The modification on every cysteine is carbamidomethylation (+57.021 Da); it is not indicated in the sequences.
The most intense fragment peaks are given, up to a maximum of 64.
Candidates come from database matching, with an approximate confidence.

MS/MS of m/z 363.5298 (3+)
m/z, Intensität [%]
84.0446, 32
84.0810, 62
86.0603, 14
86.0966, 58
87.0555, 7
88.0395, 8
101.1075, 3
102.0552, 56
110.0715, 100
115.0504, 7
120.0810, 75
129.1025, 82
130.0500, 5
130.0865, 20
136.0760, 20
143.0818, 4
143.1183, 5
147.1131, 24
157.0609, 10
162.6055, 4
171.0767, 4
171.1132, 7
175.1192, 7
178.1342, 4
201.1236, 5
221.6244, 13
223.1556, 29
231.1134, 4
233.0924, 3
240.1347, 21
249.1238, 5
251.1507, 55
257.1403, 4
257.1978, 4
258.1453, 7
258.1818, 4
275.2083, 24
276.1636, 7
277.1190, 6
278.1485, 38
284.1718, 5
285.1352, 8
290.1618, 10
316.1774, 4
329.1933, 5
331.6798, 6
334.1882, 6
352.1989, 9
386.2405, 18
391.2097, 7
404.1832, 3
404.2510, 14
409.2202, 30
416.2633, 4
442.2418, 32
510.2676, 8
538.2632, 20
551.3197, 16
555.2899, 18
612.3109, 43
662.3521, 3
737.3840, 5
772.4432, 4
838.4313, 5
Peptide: KN(deam)FFEFKK
Confidence: likely
Alternatives: KN(deam)FFFEKK (unlikely)
These differ by one swap of neighbours.
Observed mass: 1087.568 Da
Marked peaks (top candidate): y1 147.1131, y2 275.2083, y4 551.3197, y4++ 276.1636, b4 538.2632, y1-H2O 129.1025, y1-NH3 130.0865, y2-H2O 257.1978, y2-NH3 258.1818, a1 101.1075, a4 510.2676, imm(E-H2O) 84.0446, imm(K-NH3) 84.0810, imm(E) 102.0552, imm(F) 120.0810

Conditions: Species sampled: Borreliella burgdorferi. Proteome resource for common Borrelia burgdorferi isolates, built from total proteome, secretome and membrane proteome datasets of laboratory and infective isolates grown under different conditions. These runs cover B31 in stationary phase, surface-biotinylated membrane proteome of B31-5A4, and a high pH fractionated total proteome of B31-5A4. The sample: run type: fraction series; strain: B31-5A4; extract: total proteome, high pH reversed-phase fractionation; fraction: fraction 10.